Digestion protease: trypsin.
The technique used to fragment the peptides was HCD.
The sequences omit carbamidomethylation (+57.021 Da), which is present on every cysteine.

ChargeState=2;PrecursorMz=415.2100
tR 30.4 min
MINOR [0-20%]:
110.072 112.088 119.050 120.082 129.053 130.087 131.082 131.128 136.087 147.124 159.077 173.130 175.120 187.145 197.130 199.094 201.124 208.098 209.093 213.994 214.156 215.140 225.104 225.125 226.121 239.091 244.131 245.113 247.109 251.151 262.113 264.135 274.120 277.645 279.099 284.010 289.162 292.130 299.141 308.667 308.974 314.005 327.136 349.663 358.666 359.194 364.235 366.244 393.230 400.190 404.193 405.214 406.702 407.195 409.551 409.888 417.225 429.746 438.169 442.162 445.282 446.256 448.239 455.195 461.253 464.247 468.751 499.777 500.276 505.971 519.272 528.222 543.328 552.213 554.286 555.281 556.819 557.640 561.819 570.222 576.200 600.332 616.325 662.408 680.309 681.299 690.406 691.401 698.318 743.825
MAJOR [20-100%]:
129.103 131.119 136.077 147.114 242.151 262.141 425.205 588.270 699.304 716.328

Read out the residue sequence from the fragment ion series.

Precursor at m/z 415.2100 and 2+, hence neutral mass 828.405 Da.

y ions: C-terminus first, starting mass water plus a proton (19.018):
y1 147.114: +128.096 = K
y2 262.141: +115.027 = D
y3 425.205: +163.064 = Y
y4 588.270: +163.065 = Y
y5 716.328: +128.058 = Q
Gap between the last y ion and the whole peptide (MH+): 113.08 = L/I

b series, reading in from the N-terminus, initial value a proton (1.007):
b2 242.151: +241.144 = possibly L/I + Q (order not shown)
b3 405.214: +163.063 = Y
MH+ - H2O - last b ion: 406.19 = residues not identified by this step

Matched peptide: LQYYDK. Calculated mass: 828.402 Da. These steps cannot tell L from I.

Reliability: 99%
What each peak is:
y1-H2O: 129.103
y1-NH3: 130.087
Y immonium: 136.077
y1: 147.114
a2: 214.156
b2-NH3: 225.125
b2: 242.151
y2-H2O: 244.131
y2-NH3: 245.113
y2: 262.141
QY-CO internal: 264.135
YD internal: 279.099
QY internal: 292.130
YY-CO internal: 299.141
YY internal: 327.136
y5-H2O++: 349.663
y5++: 358.666
b3: 405.214
y3-H2O: 407.195
y3: 425.205
YYD internal: 442.162
QYY internal: 455.195
QYYD internal: 570.222
y4: 588.270
y5-H2O: 698.318
y5-NH3: 699.304
y5: 716.328